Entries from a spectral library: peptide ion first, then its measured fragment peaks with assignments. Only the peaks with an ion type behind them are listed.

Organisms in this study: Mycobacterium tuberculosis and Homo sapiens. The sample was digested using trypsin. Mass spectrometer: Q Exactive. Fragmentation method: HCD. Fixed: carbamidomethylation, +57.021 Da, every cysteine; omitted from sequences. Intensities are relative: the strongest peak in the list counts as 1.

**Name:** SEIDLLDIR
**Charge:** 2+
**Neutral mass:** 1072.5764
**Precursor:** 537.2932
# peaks
175.118 / 0.20 <y1>
189.087 / 0.55 <a2>
201.122 / 0.10 <int. ID-CO>
217.081 / 0.59 <b2>
229.117 / 0.17 <int. ID>
271.175 / 0.04 <y2-NH3>
288.202 / 1.00 <y2>
342.200 / 0.09 <int. IDL>
403.229 / 0.05 <y3>
516.313 / 0.11 <y4>
629.397 / 0.40 <y5>
744.423 / 0.49 <y6>
857.512 / 0.34 <y7>
P(correct): 0.99

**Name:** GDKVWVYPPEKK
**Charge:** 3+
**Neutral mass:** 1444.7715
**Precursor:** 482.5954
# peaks
129.102 / 0.52 <y1-H2O>
130.086 / 0.09 <y1-NH3>
136.075 / 1.00 <Imm-Y>
147.112 / 0.12 <y1>
155.044 / 0.11 <b2-H2O>
159.091 / 0.06 <Imm-W>
275.207 / 0.11 <y2>
283.138 / 0.05 <b3-H2O>
299.680 / 0.07 <y5++>
355.197 / 0.09 <int. PEK>
382.207 / 0.09 <b4-H2O>
400.217 / 0.10 <b4>
452.250 / 0.07 <int. PPEK>
501.301 / 0.21 <y4>
586.297 / 0.08 <b5>
598.353 / 0.31 <y5>
685.361 / 0.10 <b6>
P(correct): 0.99

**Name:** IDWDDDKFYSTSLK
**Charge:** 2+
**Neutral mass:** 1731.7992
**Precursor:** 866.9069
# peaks
120.080 / 0.76 <Imm-F>
129.102 / 0.49 <y1-H2O>
130.086 / 0.35 <y1-NH3>
136.075 / 1.00 <Imm-Y>
147.113 / 0.41 <y1>
159.091 / 0.99 <Imm-W>
171.076 / 0.10 <int. ST-H2O>
189.086 / 0.10 <int. ST>
201.123 / 0.20 <a2>
229.118 / 0.12 <b2>
251.101 / 0.45 <int. YS>
347.228 / 0.09 <y3>
391.198 / 0.06 <int. DKF>
417.139 / 0.07 <int. DWD>
448.272 / 0.07 <y4>
535.305 / 0.08 <y5>
659.806 / 0.17 <y11++>
698.362 / 0.19 <y6>
744.340 / 0.08 <y12-NH3++>
752.848 / 0.19 <y12++>
810.352 / 0.22 <y13++>
845.434 / 0.20 <y7>
973.526 / 0.10 <y8>
1088.558 / 0.06 <y9>
1203.571 / 0.08 <y10>
1318.594 / 0.07 <y11>
P(correct): 0.99